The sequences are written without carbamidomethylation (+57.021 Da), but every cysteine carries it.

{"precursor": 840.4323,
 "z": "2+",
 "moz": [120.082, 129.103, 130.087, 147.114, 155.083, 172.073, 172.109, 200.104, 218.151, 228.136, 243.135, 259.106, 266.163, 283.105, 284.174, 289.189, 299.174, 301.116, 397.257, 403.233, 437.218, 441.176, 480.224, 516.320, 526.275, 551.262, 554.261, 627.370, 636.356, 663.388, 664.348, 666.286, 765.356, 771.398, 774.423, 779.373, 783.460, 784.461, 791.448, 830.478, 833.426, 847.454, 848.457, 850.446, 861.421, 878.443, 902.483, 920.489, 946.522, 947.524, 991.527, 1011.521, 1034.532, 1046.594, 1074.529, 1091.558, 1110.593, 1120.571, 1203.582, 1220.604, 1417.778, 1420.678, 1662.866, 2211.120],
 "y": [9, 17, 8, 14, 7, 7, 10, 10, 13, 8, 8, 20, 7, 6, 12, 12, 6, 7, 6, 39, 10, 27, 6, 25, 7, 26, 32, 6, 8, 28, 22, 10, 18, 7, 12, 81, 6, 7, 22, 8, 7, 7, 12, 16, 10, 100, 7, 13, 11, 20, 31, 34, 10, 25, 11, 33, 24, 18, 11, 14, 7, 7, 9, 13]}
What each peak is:
147.114 → y1
284.174 → y2
397.257 → y3
847.454 → y7
200.104 → b2
833.426 → b8
129.103 → y1-H2O
130.087 → y1-NH3
266.163 → y2-H2O
627.370 → y5-CH4SO
783.460 → y7-CH4SO
946.522 → y8-CH4SO
441.176 → b5-NH3
554.261 → b6-NH3
172.109 → a2
120.082 → imm. F
Candidates:
* QASGNIVYGVFM[Oxidation]LHK, 90%
Intensity explained: 18%
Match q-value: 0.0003
From protein: Gamma-interferon-inducible protein 16 (IFI16, Q16666)
Organism: Homo sapiens
Neutral mass: 1678.850 Da

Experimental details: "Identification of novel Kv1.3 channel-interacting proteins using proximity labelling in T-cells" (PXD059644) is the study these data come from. The sample was prepared from Homo sapiens. Experimental condition: strain: Jurkat clone E6-1; material: cells; medium: RPMI-1640 with 10% FBS. Proteins were digested with trypsin. The peptides were measured on Q Exactive. Charge deconvolution was applied to those fragments whose charge was readable.